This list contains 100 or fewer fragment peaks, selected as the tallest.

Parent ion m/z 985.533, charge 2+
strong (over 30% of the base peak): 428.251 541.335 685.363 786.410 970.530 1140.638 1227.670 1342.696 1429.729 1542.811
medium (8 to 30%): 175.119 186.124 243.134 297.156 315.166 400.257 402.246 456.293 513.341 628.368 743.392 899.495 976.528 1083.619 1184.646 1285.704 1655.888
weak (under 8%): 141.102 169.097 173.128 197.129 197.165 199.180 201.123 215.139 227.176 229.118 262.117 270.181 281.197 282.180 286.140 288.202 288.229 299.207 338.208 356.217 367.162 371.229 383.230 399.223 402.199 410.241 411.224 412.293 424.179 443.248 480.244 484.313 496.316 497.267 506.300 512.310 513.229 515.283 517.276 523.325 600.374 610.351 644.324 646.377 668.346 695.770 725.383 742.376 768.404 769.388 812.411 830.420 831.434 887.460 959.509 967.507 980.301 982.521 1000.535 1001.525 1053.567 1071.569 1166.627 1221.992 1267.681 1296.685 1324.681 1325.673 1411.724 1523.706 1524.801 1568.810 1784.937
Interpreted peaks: 175.119 [y1], 288.202 [y2], 402.246 [y3], 517.276 [y4], 685.363 [y6], 786.410 [y7], 899.495 [y8], 970.530 [y9], 1083.619 [y10], 1140.638 [y11], 1227.670 [y12], 1342.696 [y13], 1429.729 [y14], 1542.811 [y15], 1655.888 [y16], 1784.937 [y17], 186.124 [b2], 315.166 [b3], 428.251 [b4], 541.335 [b5], 628.368 [b6], 743.392 [b7], 830.420 [b8], 1000.535 [b10], 1071.569 [b11], 1184.646 [b12], 1285.704 [b13], 1568.810 [b16], 768.404 [y7-H2O], 769.388 [y7-NH3], 1324.681 [y13-H2O], 1325.673 [y13-NH3], 1411.724 [y14-H2O], 1524.801 [y15-H2O], 169.097 [b2-NH3], 297.156 [b3-H2O], 410.241 [b4-H2O], 411.224 [b4-NH3], 523.325 [b5-H2O], 610.351 [b6-H2O], 725.383 [b7-H2O], 812.411 [b8-H2O], 982.521 [b10-H2O], 1053.567 [b11-H2O], 1267.681 [b13-H2O], 400.257 [a4], 513.341 [a5], 600.374 [a6], 976.528 [precursor-H2O 2+], 173.128 [internal-LS-CO], 197.129 [internal-IT-H2O], 199.180 [internal-LL-CO], 201.123 [internal-LS], 215.139 [internal-IT], 227.176 [internal-LL], 243.134 [internal-EL], 338.208 [internal-ELL-H2O], 356.217 [internal-ELL], 371.229 [internal-KEL], 383.230 [internal-AITP], 443.248 [internal-ELLS], 484.313 [internal-KELL]
Proposed sequence: GKELLSN[+0.9840]SGLAITPADNLR [confident]
Mods: deamidation on N7
Calculated monoisotopic mass: 1969.0480 Da
Intensity explained: 91%
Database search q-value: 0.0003
Protein match: Succinate--CoA ligase [ADP-forming] subunit beta (sucC, Q1D6I9)
Residues: 357-375
Measured neutral mass: 1969.051 Da
Residues the ladder does not order: G1-K2, P14-A15

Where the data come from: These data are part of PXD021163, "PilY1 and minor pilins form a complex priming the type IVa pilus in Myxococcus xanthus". The sample originates from Myxococcus xanthus DK 1622. The sample: strain: DK1622 derivative. The proteins underwent trypsin digestion. Analysis was carried out on Q Exactive.